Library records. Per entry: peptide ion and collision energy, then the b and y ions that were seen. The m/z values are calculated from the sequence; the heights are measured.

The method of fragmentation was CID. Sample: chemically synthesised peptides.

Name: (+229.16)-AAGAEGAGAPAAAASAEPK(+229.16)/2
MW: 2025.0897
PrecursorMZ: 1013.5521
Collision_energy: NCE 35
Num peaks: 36
301.207 30 b1
372.244 60 b2
376.276 60 y1
429.266 90 b3
473.328 829 y2
500.303 110 b4
602.371 70 y3
629.346 280 b5
673.408 80 y4
686.367 150 b6
757.404 270 b7
760.440 170 y5
814.426 340 b8
831.477 160 y6
863.452 30 y18^2
885.463 999 b9
902.514 160 y7
973.552 140 y8
982.516 30 b10
1044.589 30 y9
1053.553 100 b11
1124.590 150 b12
1141.641 849 y10
1195.627 120 b13
1212.679 70 y11
1266.664 150 b14
1269.700 250 y12
1340.737 50 y13
1353.696 70 b15
1397.759 200 y14
1424.733 80 b16
1526.801 60 y15
1553.776 519 b17
1597.838 10 y16
1654.860 40 y17
1725.897 50 y18

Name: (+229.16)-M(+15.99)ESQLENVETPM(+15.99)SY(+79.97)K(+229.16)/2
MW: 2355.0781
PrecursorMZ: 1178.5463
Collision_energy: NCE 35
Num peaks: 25
376.276 90 y1
377.206 30 b1
506.248 70 b2
593.280 40 b3
619.305 50 y2
706.337 170 y3
721.339 110 b4
834.423 160 b5
853.373 110 y4
950.426 999 y5
963.465 390 b6
1051.473 639 y6
1077.508 320 b7
1279.584 160 y8
1305.619 629 b9
1393.627 260 y9
1406.667 689 b10
1503.720 20 b11
1522.670 70 y10
1635.754 80 y11
1650.755 40 b12
1737.787 10 b13
1850.844 80 y13
1979.887 20 y14
1980.817 40 b14

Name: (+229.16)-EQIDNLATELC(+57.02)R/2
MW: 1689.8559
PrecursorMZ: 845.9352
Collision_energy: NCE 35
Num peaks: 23
335.150 20 y2
359.213 150 b1
431.726 40 y7^2
448.234 170 y3
487.271 240 b2
488.748 20 y8^2
577.276 50 y4
600.355 210 b3
678.324 110 y5
715.382 999 b4
749.361 140 y6
829.425 150 b5
862.445 70 y7
942.509 180 b6
976.488 909 y8
1013.547 200 b7
1091.515 250 y9
1114.594 80 b8
1204.599 140 y10
1243.637 200 b9
1332.658 170 y11
1356.721 70 b10
1516.751 80 b11

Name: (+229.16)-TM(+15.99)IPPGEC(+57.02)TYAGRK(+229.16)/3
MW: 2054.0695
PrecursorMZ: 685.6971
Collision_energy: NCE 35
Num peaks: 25
331.218 80 b1
376.276 90 y1
412.253 30 y5^2
462.777 60 y6^2
478.253 80 b2
532.377 20 y2
542.792 470 y7^2
589.398 20 y3
591.337 260 b3
607.313 50 y8^2
635.824 190 y9^2
660.435 140 y4
732.877 999 y11^2
785.443 10 b5
789.419 120 y12^2
823.499 20 y5
840.408 60 b13^2
842.464 20 b6
862.937 80 y13^2
924.546 20 y6
971.507 130 b7
1084.577 20 y7
1213.620 40 y8
1464.747 20 y11
1466.686 20 b11

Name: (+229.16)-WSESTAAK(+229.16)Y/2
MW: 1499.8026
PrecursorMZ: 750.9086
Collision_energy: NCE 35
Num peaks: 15
416.250 220 b1
503.282 110 b2
539.339 170 y2
610.376 190 y3
632.324 300 b3
660.372 999 b8^2
681.413 170 y4
719.356 130 b4
782.461 130 y5
820.404 110 b5
869.493 370 y6
891.441 160 b6
962.478 170 b7
998.536 140 y7
1085.568 490 y8

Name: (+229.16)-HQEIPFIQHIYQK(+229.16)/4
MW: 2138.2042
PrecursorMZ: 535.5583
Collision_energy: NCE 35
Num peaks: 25
248.147 40 b2^2
312.669 200 b3^2
367.229 60 b1
369.211 320 b4^2
376.276 30 y1
417.737 10 b5^2
453.917 40 b9^3
459.274 20 y5^2
468.273 440 y9^3
491.271 70 b6^2
495.288 10 b2
504.334 30 y2
505.968 40 y10^3
523.303 20 y6^2
579.845 40 y7^2
591.668 10 y12^3
611.843 20 b8^2
624.330 110 b3
653.379 40 y8^2
667.398 60 y3
680.372 10 b9^2
701.906 999 y9^2
736.914 30 b10^2
737.414 140 b4
758.448 30 y10^2

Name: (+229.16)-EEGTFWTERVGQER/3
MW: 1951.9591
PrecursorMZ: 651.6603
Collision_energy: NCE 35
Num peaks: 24
304.162 26 y2
359.213 117 b1
372.709 441 y6^2
432.220 39 y3
437.230 52 y7^2
487.754 143 y8^2
488.255 234 b2
489.242 324 y4
545.277 52 b3
580.794 65 y9^2
588.310 337 y5
683.335 363 b9^2
704.852 26 y11^2
733.363 441 y12^2
744.411 26 y6
761.380 104 b11^2
793.393 545 b5
797.884 285 y13^2
825.410 363 b12^2
873.454 26 y7
889.931 999 b13^2
979.472 169 b6
1080.520 52 b7
1209.562 143 b8

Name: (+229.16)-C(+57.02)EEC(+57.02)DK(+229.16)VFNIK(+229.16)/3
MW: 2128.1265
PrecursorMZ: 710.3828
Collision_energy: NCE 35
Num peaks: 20
376.276 110 y1
390.201 30 b1
489.360 60 y2
519.243 60 b2
603.902 999 y6^2
640.804 170 b6^2
648.286 50 b3
661.416 20 y7^2
690.339 180 b7^2
741.431 90 y8^2
750.471 190 y4
763.873 110 b8^2
805.952 90 y9^2
808.317 20 b4
820.894 230 b9^2
849.540 60 y5
870.474 80 y10^2
877.436 110 b10^2
923.344 420 b5
1206.797 10 y6